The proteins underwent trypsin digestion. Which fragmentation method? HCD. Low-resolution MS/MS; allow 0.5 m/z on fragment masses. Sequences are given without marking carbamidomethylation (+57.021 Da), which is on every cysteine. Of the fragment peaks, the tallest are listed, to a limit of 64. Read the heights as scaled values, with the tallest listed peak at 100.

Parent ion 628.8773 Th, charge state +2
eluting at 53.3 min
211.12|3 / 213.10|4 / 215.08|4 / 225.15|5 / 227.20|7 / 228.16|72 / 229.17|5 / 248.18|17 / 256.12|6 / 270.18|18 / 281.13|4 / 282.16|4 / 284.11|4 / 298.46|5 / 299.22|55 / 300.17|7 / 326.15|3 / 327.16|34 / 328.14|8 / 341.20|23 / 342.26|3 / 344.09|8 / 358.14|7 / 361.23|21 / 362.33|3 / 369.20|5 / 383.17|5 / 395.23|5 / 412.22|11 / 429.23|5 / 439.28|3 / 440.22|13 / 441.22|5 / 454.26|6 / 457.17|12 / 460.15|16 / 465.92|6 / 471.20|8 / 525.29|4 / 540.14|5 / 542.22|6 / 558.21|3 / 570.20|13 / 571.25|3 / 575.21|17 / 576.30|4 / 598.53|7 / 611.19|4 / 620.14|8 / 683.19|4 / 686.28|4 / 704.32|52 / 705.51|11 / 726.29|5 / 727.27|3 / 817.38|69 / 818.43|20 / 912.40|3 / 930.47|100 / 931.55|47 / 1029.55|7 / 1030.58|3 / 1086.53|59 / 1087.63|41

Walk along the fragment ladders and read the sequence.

The precursor m/z of 628.8773 at charge 2+ translates to a neutral mass of 1255.740 Da.

y ladder (C-terminus first), start = water + proton (19.018):
y2 248.18: +229.16 = possibly D + N, or K/Q + T (order not shown)
y3 361.23: +113.05 = L/I
y4 460.15: +98.92 = V
y5 575.21: +115.06 = D
y6 704.32: +129.11 = E
y7 817.38: +113.06 = L/I
y8 930.47: +113.09 = L/I
y9 1029.55: +99.08 = V
y10 1086.53: +56.98 = G
Gap from the last y ion to MH+: 170.22 = possibly A + V, or G + L/I (order not shown)

b series, N-terminal end first, starting from the mass of a proton (1.007):
b? 228.16: +227.15 = possibly A + R, or K/Q + V, or L/I + N (order not shown)
b? 327.16: +99.00 = V
b? 440.22: +113.06 = L/I

Together the steps give (170.22 Da)GVLLEDVL(229.16 Da), with each open stretch written as its mass. I and L are not distinguished.

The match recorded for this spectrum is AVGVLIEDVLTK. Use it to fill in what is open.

Gap 170.22 -> AV (170.106)
Gap 229.16 -> TK (229.143)
Its calculated mass is 1255.739 Da, and the precursor gives 1255.740.

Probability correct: 99%
Peaks accounted for:
* 228.16 = b3
* 248.18 = y2
* 299.22 = a4
* 327.16 = b4
* 361.23 = y3
* 362.33 = y3 iso1
* 412.22 = a5
* 440.22 = b5
* 441.22 = b5 iso1
* 457.17 = y8-18(2+) or y8-17(2+)
* 460.15 = y4
* 525.29 = a6
* 558.21 = y5-17
* 575.21 = y5
* 576.30 = y5 iso1
* 620.14 = prec-18(2+)
* 686.28 = y6-18
* 704.32 = y6
* 705.51 = y6 iso1
* 817.38 = y7
* 818.43 = y7 iso1
* 912.40 = y8-18
* 930.47 = y8
* 931.55 = y8 iso1
* 1029.55 = y9
* 1030.58 = y9 iso1
* 1086.53 = y10
* 1087.63 = y10 iso1